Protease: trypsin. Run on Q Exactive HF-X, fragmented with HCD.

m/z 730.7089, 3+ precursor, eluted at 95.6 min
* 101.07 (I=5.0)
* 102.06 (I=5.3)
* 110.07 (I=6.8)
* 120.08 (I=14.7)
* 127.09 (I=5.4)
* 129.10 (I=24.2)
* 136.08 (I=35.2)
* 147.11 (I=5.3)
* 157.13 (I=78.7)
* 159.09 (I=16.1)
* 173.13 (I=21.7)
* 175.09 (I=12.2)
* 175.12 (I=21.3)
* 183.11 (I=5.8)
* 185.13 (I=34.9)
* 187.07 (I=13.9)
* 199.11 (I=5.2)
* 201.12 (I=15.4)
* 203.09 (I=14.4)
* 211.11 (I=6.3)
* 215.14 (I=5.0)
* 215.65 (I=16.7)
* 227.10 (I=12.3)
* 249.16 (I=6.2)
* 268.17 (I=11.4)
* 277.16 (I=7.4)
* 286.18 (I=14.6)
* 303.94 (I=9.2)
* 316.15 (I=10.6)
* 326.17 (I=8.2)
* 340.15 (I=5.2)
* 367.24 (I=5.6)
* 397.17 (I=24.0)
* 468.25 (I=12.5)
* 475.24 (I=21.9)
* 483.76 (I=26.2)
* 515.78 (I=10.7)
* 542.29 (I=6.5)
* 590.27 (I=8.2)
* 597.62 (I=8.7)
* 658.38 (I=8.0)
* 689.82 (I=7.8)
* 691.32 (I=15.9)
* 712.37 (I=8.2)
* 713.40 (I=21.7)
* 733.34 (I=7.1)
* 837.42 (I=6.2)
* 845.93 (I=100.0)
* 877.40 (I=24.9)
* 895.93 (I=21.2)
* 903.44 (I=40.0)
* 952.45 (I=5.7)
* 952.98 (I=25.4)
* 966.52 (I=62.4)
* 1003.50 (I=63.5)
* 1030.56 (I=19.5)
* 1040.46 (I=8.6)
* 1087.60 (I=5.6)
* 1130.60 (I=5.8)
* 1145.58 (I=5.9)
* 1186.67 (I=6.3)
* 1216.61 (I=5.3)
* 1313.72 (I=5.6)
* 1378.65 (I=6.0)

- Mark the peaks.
  y1 +R (175.12); y3 +WN (475.24); y4 +D (590.27); y5 +T (691.32); y6 +W (877.40); y7 +Y (1040.46); y13++ (845.93); y14++ +D (903.44); y15++ +V (952.98); y16++ +T (1003.50); b2 +AI (185.13); b3 +T (286.18); b12 (1313.72); y13-NH3++ (837.42); b3-H2O (268.17); b4-H2O (367.24); a2 (157.13); TV-CO internal (173.13); TV-H2O internal (183.11); TV internal (201.12); IT internal (215.14); LY-CO internal (249.16); LY internal (277.16); TVD internal (316.15); DPI internal (326.17); Imm-Y (136.08); Imm-W (159.09)

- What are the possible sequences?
  1) AITVDPIRGNLYWTDWNR (confidence 99%)

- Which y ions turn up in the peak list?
  y1, y3, y4, y5, y6, y7, y13, y14, y15 and y16.

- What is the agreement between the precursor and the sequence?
  Using the theoretical m/z of 730.7079, one obtains an error of +1.4 ppm.

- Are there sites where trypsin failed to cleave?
  Count: 1. Location: after R8.